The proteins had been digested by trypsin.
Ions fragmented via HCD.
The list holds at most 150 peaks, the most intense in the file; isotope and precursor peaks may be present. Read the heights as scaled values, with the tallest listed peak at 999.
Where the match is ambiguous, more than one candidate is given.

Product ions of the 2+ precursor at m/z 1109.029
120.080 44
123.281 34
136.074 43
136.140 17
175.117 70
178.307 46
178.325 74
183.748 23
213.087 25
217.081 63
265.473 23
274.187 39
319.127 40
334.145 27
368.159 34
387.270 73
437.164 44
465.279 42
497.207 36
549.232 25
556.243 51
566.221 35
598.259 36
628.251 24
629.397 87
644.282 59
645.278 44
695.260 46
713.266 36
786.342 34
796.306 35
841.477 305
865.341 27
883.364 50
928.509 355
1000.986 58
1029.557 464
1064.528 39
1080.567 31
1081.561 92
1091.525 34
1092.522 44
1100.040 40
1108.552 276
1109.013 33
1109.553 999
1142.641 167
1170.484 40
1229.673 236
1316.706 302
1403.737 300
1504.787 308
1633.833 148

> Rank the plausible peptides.
- SEYGFETSSSLTSPDEILVR (0.99)

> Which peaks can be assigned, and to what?
y9	1029.557
y8	928.509
y14	1504.787
y7	841.477
y12	1316.706
y13	1403.737
y11	1229.673
y10	1142.641
y15	1633.833
y5	629.397
y3	387.270
y1	175.117
b2	217.081
y18²⁺	1000.986
b6-H2O	695.260
imm(F)	120.080
b4	437.164
imm(Y)	136.074
b11-H2O	1170.484
y2	274.187
b5-H2O	566.221
b7-H2O	796.306
internal YGF	368.159
internal PD	213.087

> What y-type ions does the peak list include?
y1, y2, y3, y5, y7, y8, y9, y10, y11, y12, y13, y14, y15 and y18.

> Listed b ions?
b2 and b4.

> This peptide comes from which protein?
Conserved oligomeric Golgi complex subunit 3 (FGENESH: predicted gene_16.12, A0A0K3CRJ6, Rhodotorula toruloides), residues 811 to 830.

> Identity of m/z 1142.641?
m/z 1142.641 is identified as y10, representing the last 10 residues (LTSPDEILVR), charge 1+.